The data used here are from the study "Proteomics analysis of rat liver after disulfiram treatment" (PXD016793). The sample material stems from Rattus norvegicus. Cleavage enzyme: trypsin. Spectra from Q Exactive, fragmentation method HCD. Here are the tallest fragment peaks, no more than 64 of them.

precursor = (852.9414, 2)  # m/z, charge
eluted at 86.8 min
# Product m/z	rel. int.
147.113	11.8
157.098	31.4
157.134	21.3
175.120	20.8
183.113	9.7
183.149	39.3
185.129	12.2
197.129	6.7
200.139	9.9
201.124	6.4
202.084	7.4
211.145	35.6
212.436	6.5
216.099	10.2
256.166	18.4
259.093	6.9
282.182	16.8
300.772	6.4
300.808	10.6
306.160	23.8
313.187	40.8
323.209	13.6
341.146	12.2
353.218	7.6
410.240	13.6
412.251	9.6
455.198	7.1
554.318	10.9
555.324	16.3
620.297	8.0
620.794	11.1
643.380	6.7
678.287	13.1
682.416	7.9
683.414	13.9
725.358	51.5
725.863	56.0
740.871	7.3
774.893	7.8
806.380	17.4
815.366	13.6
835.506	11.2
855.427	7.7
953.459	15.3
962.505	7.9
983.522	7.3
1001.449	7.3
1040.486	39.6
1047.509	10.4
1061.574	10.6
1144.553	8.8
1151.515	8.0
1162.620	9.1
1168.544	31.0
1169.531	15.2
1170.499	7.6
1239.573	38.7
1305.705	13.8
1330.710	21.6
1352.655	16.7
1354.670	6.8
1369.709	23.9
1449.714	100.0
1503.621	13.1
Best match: GVVPLAQSFKENEMR, 99%
Mods: none | Formula: C74H121N21O23S | Calculated monoisotopic mass: 1703.8665 Da | Share of listed intensity explained: 65% | Cleavages seen: 11 of 14 | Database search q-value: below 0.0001 | Precursor neutral mass: 1703.868 Da | Order not shown by the fragments: G1-V2, E11-E13
Peak assignments: 157.098: b2 | 157.134: int. LA-CO | 175.120: y1 | 183.149: int. PL-CO | 185.129: int. LA | 197.129: int. VP | 211.145: int. PL | 216.099: int. QS | 256.166: b3 | 282.182: int. PLA | 306.160: y2 | 313.187: int. LAQ | 353.218: b4 | 410.240: int. PLAQ | 620.297: y10(2+) | 620.794: y10(2+) isotope | 678.287: y5 | 725.358: y12(2+) | 725.863: y12(2+) isotope | 774.893: y13(2+) | 806.380: y6 | 953.459: y7 | 1040.486: y8 | 1151.515: y9-NH3 | 1168.544: y9 | 1239.573: y10 | 1352.655: y11 | 1449.714: y12